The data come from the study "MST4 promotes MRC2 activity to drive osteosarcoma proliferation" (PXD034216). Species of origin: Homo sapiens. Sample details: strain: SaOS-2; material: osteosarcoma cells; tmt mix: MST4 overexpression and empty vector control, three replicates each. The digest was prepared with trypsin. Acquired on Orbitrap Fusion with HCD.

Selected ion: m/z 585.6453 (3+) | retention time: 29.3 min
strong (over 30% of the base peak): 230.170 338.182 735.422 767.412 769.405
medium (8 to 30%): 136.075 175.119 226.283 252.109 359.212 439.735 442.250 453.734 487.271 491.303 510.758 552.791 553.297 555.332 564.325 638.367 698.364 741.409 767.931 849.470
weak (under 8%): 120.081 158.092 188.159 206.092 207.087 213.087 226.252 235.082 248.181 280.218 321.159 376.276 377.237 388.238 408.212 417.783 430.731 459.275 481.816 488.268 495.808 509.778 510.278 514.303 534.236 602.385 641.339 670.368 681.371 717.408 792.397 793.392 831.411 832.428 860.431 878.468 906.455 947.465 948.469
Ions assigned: 491.303 (y2), 638.367 (y3), 735.422 (y4), 849.470 (y5), 359.212 (b1), 487.271 (b2), 641.339 (b4), 698.364 (b5), 769.405 (b6), 906.455 (b7), 453.734 (b7++), 510.758 (b8++), 717.408 (y4-H2O), 832.428 (y5-NH3), 459.275 (a2), 670.368 (a5), 741.409 (a6), 878.468 (a7), 602.385 (internal PFK[TMT6plex]), 120.081 (F immonium), 230.170 (tag ion)
Peptide: [TMT6plex]-EQPGGAHNPFK[TMT6plex]D (0.99)
Molecular formula: C72[13C]8H121N19[15N]2O23 | Mass error: -0.7 ppm | Matched intensity: 44% | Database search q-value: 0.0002 | Residues whose order the peaks leave open: P3-G4, K11-D12